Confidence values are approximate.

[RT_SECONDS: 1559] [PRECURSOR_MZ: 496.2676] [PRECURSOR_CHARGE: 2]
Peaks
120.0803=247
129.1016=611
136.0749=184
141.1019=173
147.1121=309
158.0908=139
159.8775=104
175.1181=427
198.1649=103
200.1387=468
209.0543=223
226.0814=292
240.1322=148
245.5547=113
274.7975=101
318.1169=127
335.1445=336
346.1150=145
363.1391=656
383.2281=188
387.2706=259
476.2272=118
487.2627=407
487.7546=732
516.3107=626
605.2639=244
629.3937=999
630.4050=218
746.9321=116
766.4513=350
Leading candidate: QD[-18.0106]HLEVIR
ID confidence: high
Modifications: dehydration on D2 | Formula: C43H70N14O13 | Calculated mass: 990.5247 Da | Precursor mass error: -4.1 ppm | Bonds covered: 5 of 7 | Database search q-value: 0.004 | Protein match: WD_REPEATS_REGION domain-containing protein (sec-31, G5EFY6) | Residues: 543-550 | Species: Caenorhabditis elegans | Precursor neutral mass: 990.521 Da
Ions assigned: 158.09 y1-17 | 175.12 y1 | 209.05 b2-17 | 226.08 b2 | 335.14 a3 | 346.12 b3-17 | 363.14 b3 | 387.27 y3 | 476.23 b4 | 487.26 precursor-18^2 | 487.75 precursor-17^2 | 516.31 y4 | 605.26 b5 | 629.39 y5 | 766.45 y6

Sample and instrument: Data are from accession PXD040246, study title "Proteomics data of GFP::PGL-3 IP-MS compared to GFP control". The sample originates from Caenorhabditis elegans. Experimental condition: material: embryos; treatment: heat stress (26 °C); extract: GFP-Trap immunoprecipitation. Proteins were cut into peptides with trypsin. For these measurements the instrument was Orbitrap Exploris 480 and fragmentation was done by HCD.